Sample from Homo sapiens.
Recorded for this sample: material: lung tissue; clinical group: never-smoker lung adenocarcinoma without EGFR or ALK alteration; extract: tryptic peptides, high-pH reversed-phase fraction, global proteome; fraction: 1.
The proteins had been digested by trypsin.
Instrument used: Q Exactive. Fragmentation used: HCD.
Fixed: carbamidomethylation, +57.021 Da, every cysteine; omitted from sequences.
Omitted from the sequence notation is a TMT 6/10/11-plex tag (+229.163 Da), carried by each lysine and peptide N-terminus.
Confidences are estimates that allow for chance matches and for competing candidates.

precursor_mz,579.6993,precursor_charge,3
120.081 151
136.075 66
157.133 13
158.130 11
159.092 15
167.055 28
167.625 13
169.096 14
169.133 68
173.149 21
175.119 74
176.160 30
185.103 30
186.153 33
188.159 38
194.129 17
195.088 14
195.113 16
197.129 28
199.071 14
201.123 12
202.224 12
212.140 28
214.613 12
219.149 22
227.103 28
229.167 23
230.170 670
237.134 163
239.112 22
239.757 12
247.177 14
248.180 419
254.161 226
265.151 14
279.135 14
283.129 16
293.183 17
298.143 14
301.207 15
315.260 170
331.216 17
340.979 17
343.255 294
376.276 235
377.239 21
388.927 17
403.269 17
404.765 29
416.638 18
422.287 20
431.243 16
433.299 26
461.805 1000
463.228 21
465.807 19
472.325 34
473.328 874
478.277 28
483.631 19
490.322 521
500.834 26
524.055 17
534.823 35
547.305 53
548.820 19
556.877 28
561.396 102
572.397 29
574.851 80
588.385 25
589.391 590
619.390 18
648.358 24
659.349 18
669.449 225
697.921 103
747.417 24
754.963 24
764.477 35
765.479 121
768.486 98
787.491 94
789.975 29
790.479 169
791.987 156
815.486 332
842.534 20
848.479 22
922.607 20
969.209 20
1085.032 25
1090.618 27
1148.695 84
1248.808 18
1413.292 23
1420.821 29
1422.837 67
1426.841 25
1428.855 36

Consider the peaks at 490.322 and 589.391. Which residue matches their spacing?
gap=99.069; residue=valine (V); residue mass=99.068

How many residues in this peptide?
11 residues.

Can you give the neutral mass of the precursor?
Taking the proton mass 1.00728 off the m/z and then multiplying by 3 gives 1736.076 Da.

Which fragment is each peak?
- 376.28: y1
- 473.33: y2
- 572.40: y3
- 669.45: y4
- 922.61: y6
- 461.81: y6(2+)
- 1148.70: y8
- 574.85: y8(2+)
- 697.92: y10(2+)
- 343.26: b1
- 490.32: b2
- 589.39: b3
- 815.49: b5
- 534.82: b7(2+)
- 404.77: y5-17(2+)
- 315.26: a1
- 561.40: a3
- 787.49: a5
- 169.13: VP-28 internal
- 197.13: VP internal
- 227.10: PE internal
- 254.16: PR internal
- 120.08: Imm-F
- 230.17: whole tag

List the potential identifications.
LFVPEPRPVPK [0.99]

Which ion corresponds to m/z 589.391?
The peak at m/z 589.391 belongs to b3, i.e. the first 3 residues (LFV), charge 1+.

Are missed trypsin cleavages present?
No missed sites.

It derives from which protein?
Ral GTPase-activating protein subunit beta (RALGAPB, Q86X10), residues 1004 to 1014.